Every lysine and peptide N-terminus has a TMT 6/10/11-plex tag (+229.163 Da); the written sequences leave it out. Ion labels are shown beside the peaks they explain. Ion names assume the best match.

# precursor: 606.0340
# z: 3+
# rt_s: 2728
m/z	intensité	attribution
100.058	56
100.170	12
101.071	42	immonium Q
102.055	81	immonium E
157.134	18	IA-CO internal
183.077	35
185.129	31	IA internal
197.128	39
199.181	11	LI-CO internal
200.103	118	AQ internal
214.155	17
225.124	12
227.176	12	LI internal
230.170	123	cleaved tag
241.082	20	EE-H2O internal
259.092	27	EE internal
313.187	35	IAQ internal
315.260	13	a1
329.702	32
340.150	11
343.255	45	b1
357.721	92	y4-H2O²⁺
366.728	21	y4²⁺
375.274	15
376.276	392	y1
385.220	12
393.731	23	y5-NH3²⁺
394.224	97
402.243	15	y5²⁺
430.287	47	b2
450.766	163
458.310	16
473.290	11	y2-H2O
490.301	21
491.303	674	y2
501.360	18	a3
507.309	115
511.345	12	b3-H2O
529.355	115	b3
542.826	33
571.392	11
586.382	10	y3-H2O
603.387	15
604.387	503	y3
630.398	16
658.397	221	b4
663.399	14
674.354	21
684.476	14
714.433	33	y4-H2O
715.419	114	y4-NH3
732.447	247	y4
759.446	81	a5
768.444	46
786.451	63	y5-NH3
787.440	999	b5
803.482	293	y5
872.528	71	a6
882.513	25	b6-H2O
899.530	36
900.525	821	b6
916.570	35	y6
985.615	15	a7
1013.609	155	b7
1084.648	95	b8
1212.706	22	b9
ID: LSVEELIAQLDK
Chance of being right: 0.99
Runners-up: n/a
Elemental formula: C76[13C]8H144N16[15N]2O25; Calculated monoisotopic mass: 1815.0759 Da; Error: +2.3 ppm; Explained intensity: 87%; Cleavages seen: 11 of 11; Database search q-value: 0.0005

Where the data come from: The peptides result from digestion with trypsin. Fragmentation mode: HCD.